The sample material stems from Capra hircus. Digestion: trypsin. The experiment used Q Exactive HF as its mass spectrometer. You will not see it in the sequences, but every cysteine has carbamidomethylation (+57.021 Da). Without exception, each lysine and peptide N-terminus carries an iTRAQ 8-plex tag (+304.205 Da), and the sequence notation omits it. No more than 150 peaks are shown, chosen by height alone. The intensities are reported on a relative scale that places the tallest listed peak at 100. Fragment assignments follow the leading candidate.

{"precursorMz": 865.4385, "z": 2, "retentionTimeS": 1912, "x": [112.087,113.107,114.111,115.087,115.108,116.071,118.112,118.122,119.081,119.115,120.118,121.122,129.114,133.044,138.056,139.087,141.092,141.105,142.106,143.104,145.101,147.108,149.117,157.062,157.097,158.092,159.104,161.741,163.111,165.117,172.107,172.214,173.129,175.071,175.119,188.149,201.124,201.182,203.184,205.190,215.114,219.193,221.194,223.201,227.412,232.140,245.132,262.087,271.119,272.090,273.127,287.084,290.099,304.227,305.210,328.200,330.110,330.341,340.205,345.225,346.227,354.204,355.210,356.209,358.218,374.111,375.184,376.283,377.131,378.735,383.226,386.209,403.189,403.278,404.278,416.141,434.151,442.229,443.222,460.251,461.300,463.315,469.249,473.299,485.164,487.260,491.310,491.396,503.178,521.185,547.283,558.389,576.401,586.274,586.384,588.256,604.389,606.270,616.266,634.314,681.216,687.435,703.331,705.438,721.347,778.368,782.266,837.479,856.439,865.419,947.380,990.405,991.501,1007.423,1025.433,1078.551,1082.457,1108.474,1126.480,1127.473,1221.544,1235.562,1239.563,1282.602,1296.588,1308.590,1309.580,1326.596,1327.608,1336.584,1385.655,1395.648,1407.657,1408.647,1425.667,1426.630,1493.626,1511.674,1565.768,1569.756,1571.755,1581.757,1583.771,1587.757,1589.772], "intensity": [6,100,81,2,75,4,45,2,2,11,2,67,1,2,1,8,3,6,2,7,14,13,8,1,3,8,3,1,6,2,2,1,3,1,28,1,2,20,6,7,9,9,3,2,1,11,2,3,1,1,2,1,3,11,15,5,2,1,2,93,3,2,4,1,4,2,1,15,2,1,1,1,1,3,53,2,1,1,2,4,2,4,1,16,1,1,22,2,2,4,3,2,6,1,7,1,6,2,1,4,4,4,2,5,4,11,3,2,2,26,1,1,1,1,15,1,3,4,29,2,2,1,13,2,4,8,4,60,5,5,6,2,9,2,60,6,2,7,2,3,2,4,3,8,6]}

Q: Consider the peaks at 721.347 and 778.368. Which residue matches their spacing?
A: The distance between the peaks is 57.021, which fits the residue mass of glycine (G), 57.021.

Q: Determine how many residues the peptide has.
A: The peptide has 14 residues.

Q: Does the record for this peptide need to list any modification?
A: Yes (deamidation on N11).

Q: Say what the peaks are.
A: 175.12 y1 +R, 232.14 y2 +G, 345.23 y3 +I, 460.25 y4 +N(deam), 547.28 y5 +S, 634.31 y6 +S, 721.35 y7 +S, 778.37 y8 +G, 1025.43 y10 +CS, 1126.48 y11 +T, 1239.56 y12 +I, 1326.60 y13 +S, 404.28 b1 +V, 491.31 b2 +S, 705.44 b4 +IT, 1385.66 b11, 158.09 y1-NH3, 215.11 y2-NH3, 328.20 y3-NH3, 443.22 y4-NH3, 703.33 y7-H2O, 1007.42 y10-H2O, 1108.47 y11-H2O, 1221.54 y12-H2O, 1308.59 y13-H2O, 473.30 b2-H2O, 586.38 b3-H2O, 687.44 b4-H2O, 1078.55 b8-H2O, 376.28 a1, 463.32 a2, 576.40 a3, 856.44 prec-H2O(2+), 157.06 internal-SS-H2O, 173.13 internal-SI-CO, 175.07 internal-SS, 201.12 internal-SI, 262.09 internal-TC, 272.09 internal-SSN(deam)-H2O, 290.10 internal-SSN(deam), 377.13 internal-SSSN(deam), 112.09 imm(R-NH3), 129.11 imm(R), 133.04 imm(C(cam)), 305.21 tag ion, 113.11 reporter, 114.11 reporter, 115.11 reporter, 118.11 reporter, 118.12 reporter, 119.12 reporter, 120.12 reporter, 121.12 reporter, 346.23 y3 iso1, 1327.61 y13 iso1

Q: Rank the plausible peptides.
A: VSITCSGSSSN(deam)IGR, almost certain, 99%

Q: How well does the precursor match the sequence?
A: The error is +0.3 ppm, given a calculated m/z of 865.4382.

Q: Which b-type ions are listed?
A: b1, b2, b4 and b11.